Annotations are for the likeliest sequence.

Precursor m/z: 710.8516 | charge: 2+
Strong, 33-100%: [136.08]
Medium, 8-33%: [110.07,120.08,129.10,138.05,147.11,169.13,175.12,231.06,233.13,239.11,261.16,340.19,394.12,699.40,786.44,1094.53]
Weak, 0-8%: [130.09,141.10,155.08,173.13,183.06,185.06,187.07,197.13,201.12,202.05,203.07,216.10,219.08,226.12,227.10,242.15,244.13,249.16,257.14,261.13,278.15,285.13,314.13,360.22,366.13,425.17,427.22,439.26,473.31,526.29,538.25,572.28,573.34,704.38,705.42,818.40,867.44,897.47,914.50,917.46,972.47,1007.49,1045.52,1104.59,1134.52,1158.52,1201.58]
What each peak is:
147.11 → y1 +K
261.16 → y2 +N
360.22 → y3 +V
473.31 → y4 +L
699.40 → y6 +PE
786.44 → y7 +S
914.50 → y8 +Q
231.06 → b2 +DD
394.12 → b3 +Y
129.10 → y1-H2O
130.09 → y1-NH3
244.13 → y2-NH3
897.47 → y8-NH3
203.07 → a2
366.13 → a3
216.10 → internal QS
227.10 → internal PE
242.15 → internal LQ
314.13 → internal SPE
340.19 → internal PEL
427.22 → internal SPEL
439.26 → internal PELV
136.08 → Y immonium
Likeliest peptide: DDYLQSPELVNK - secure, 99%
PTMs: none; Elemental formula: C62H97N15O23; Calculated monoisotopic mass: 1419.6882 Da; Cleavages seen: 9 of 11; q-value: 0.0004; Precursor neutral mass: 1419.689 Da; Order not shown by the fragments: P7-E8

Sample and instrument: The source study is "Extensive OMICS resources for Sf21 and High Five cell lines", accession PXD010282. The study covers Spodoptera frugiperda and Trichoplusia ni. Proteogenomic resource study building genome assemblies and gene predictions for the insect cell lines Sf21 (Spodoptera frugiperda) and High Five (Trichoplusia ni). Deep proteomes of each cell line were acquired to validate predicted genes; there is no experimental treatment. Sample details: strain: Sf21; material: cells; extract: tryptic peptides, high pH reversed-phase prefractionated; method: MaxQuant Andromeda peak list, HCD FTMS. The protease used was trypsin. The software merged each recognised isotope cluster into one peak at charge 1.